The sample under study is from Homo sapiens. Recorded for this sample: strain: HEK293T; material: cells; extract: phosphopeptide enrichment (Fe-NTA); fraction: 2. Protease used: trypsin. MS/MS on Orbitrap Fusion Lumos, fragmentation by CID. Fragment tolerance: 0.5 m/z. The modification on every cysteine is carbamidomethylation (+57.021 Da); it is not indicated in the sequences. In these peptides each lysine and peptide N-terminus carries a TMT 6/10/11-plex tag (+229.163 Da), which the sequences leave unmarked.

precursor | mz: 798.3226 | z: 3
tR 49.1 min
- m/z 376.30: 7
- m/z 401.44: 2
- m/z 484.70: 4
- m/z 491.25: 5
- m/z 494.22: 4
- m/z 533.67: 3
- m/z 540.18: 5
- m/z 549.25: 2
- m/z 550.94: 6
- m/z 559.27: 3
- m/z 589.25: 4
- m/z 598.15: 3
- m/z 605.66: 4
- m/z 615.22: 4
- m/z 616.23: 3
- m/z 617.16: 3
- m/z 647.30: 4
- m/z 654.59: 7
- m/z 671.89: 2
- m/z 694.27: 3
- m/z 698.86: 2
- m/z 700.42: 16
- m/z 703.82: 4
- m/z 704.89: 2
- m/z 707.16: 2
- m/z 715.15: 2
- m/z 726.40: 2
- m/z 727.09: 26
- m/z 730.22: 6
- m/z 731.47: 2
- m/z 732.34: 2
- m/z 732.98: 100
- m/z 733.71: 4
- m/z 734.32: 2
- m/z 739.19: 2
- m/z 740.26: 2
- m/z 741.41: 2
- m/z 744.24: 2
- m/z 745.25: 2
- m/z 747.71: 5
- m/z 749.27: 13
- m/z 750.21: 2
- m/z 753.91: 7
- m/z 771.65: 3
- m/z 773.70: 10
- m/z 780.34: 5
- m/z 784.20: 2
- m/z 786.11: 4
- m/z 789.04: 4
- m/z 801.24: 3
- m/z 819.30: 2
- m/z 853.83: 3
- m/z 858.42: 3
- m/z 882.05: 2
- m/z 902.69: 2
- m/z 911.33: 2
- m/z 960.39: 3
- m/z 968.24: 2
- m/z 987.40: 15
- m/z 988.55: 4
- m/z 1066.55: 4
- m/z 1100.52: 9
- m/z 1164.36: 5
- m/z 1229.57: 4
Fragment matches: 376.30 y1 | 491.25 y2 | 1164.36 y7 | 647.30 y8^2 | 703.82 y9^2 | 858.42 b7 | 987.40 b8 | 494.22 b8^2 | 1100.52 b9 | 1229.57 b10 | 615.22 b10^2 | 698.86 b11^2 | 784.20 y5-H3PO4 | 533.67 y7-H3PO4^2 | 819.30 b14-H3PO4^2 | 960.39 b16-H3PO4^2 | 988.55 b8 iso1
Top candidate: DGLTNAGELES(ph)DS(ph)GS(ph)DK
How sure: 0.98
PTMs: phosphorylation on S11, phosphorylation on S13 and phosphorylation on S15
Chemical formula: C82[13C]8H150N21[15N]2O46P3
Matched intensity: 21%
Bond coverage: 7 of 16
Protein match: Polycomb complex protein BMI-1 (BMI1, P35226)
Protein positions: 241-257
Order taken from the database: D1-G7, D12-S15